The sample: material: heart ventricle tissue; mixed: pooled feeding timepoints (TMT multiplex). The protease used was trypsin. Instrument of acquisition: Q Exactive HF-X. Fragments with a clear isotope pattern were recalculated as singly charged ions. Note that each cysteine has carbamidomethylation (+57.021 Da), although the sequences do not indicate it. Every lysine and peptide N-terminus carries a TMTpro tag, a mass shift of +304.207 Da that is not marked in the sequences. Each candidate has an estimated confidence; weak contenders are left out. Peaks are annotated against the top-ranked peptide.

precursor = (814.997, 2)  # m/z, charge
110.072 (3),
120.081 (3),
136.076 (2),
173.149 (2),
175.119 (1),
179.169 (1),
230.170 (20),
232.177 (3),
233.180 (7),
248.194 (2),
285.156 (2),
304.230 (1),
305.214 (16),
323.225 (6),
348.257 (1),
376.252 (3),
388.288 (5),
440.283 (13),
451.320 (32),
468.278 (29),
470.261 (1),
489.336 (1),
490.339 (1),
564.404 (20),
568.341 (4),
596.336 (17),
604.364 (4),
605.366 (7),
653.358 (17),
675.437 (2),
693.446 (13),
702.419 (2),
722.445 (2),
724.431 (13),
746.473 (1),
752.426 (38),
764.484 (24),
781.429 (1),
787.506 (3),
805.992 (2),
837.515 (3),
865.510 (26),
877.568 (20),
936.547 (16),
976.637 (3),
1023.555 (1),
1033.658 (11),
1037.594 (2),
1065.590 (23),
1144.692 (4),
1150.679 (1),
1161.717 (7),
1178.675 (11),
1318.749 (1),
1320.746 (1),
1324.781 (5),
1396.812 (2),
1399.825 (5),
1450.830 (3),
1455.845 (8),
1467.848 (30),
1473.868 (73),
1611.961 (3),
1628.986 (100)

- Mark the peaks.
  451.320  y(1) +K
564.404  y(2) +L
693.446  y(3) +E
764.484  y(4) +A
877.568  y(5) +I
976.637  y(6) +V
1033.658  y(7) +G
1161.717  y(8) +Q
468.278  b(1) +Y
596.336  b(2) +Q
653.358  b(3) +G
752.426  b(4) +V
865.510  b(5) +I
936.547  b(6) +A
1065.590  b(7) +E
1178.675  b(8) +L
675.437  y(3)-H2O
746.473  y(4)-H2O
1144.692  y(8)-NH3
440.283  a(1)
568.341  a(2)
724.431  a(4)
837.515  a(5)
1037.594  a(7)
1150.679  a(8)
805.992  precursor-H2O++
1628.986  precursor
285.156  int. QGV
136.076  Y immonium
305.214  whole tag

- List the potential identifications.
  YQGVIAELK
Assignment confidence: almost certain, 99%
Next best: -

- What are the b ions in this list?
  b1, b2, b3, b4, b5, b6, b7 and b8.

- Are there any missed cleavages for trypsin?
  No.

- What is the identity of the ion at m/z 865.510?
  The ion at m/z 865.510 is b(5), corresponding to the first 5 residues (YQGVI), charge 1+.